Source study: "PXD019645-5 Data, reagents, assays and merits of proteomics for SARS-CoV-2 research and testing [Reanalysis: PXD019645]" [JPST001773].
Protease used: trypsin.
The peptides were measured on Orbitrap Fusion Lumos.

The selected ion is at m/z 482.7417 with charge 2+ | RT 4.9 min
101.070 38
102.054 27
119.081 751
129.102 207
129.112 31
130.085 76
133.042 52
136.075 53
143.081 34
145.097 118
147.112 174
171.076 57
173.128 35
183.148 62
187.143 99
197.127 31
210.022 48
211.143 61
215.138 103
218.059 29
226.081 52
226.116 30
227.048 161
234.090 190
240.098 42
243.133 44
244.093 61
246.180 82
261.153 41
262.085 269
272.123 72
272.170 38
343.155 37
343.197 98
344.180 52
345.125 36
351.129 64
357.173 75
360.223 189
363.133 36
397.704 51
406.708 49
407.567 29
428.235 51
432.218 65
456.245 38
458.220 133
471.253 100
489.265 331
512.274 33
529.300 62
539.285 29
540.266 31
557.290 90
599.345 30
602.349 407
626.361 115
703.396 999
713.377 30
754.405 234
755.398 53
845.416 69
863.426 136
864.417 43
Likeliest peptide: TC(cam)TLENVK (secure, 99%)
Mods: carbamidomethylation on C2 | Calculated mass: 963.4695 Da | Precursor error: -0.7 ppm | Intensity explained: 61% | Bond coverage: 7 of 7 | Observed mass: 963.469 Da
Interpreted peaks:
101.070 38 unassigned
102.054 27 immonium E
119.081 751 unassigned
129.102 207 y1-H2O
129.112 31 unassigned
130.085 76 y1-NH3
133.042 52 immonium C(cam)
136.075 53 unassigned
143.081 34 unassigned
145.097 118 unassigned
147.112 174 y1
171.076 57 unassigned
173.128 35 unassigned
183.148 62 unassigned
187.143 99 TL-CO internal
197.127 31 TL-H2O internal
210.022 48 unassigned
211.143 61 unassigned
215.138 103 TL internal
218.059 29 unassigned
226.081 52 EN-H2O internal
226.116 30 unassigned
227.048 161 unassigned
234.090 190 a2
240.098 42 unassigned
243.133 44 LE internal
244.093 61 EN internal
246.180 82 y2
261.153 41 unassigned
262.085 269 b2
272.123 72 unassigned
272.170 38 unassigned
343.155 37 unassigned
343.197 98 y3-NH3
344.180 52 TLE internal
345.125 36 b3-H2O
351.129 64 unassigned
357.173 75 LEN internal
360.223 189 y3
363.133 36 b3
397.704 51 unassigned
406.708 49 unassigned
407.567 29 unassigned
428.235 51 unassigned
432.218 65 y7^2
456.245 38 LENV internal
458.220 133 TLEN internal
471.253 100 y4-H2O
489.265 331 y4
512.274 33 unassigned
529.300 62 unassigned
539.285 29 unassigned
540.266 31 unassigned
557.290 90 unassigned
599.345 30 unassigned
602.349 407 y5
626.361 115 unassigned
703.396 999 y6
713.377 30 unassigned
754.405 234 unassigned
755.398 53 unassigned
845.416 69 y7-H2O
863.426 136 y7
864.417 43 unassigned